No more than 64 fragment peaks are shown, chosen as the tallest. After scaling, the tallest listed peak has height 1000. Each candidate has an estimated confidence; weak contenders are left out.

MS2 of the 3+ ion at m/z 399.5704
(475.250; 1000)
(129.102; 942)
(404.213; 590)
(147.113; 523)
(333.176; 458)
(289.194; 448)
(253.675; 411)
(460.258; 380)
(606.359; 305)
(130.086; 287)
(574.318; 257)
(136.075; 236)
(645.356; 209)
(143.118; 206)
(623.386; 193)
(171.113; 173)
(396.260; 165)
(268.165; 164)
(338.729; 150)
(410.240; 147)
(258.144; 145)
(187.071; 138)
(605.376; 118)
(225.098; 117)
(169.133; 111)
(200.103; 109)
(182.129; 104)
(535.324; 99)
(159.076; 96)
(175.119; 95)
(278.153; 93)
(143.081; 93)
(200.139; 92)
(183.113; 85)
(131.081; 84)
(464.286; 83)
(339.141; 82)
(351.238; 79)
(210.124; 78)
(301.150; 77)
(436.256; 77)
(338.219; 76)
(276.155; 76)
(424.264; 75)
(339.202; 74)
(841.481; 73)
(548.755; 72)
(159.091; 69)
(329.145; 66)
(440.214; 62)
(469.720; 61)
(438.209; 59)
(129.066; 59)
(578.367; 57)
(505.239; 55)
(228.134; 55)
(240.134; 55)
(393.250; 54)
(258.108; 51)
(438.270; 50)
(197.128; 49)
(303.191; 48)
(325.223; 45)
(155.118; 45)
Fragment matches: 129.066 (internal AG), 129.102 (y1-18), 130.086 (y1-17), 143.081 (internal AA), 143.118 (internal VA-28), 147.113 (y1), 159.076 (internal GE-28), 169.133 (internal PV-28), 171.113 (internal VA), 187.071 (internal GE), 197.128 (internal PV), 200.103 (internal AAG), 200.139 (a2), 210.124 (b2-18), 228.134 (b2), 258.108 (internal AGE), 258.144 (y2-18), 268.165 (b5-17^2+), 276.155 (y2), 303.191 (b6-18^2+), 325.223 (internal VKP), 329.145 (internal AAGE), 333.176 (y3), 338.219 (b3-18), 339.202 (b3-17), 396.260 (internal KPVA), 404.213 (y4), 436.256 (b4-17), 438.270 (internal PVAVA), 475.250 (y5), 535.324 (b5-17), 574.318 (y6), 605.376 (b6-18), 606.359 (b6-17), 623.386 (b6), 645.356 (y7), 841.481 (y9)
Best candidate: QVKPVAVAAGEK
Match confidence: secure
Modifications: none
Monoisotopic mass: 1195.6925 Da
Share of listed intensity explained: 69%
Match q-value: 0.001
Measured neutral mass: 1195.689 Da
Order not fixed by the main ion series: Q1-V2, P4-V5

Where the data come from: The specimen is from Marchantia polymorpha. Cleaved with trypsin. Spectra from Orbitrap Exploris 480, fragmentation method HCD.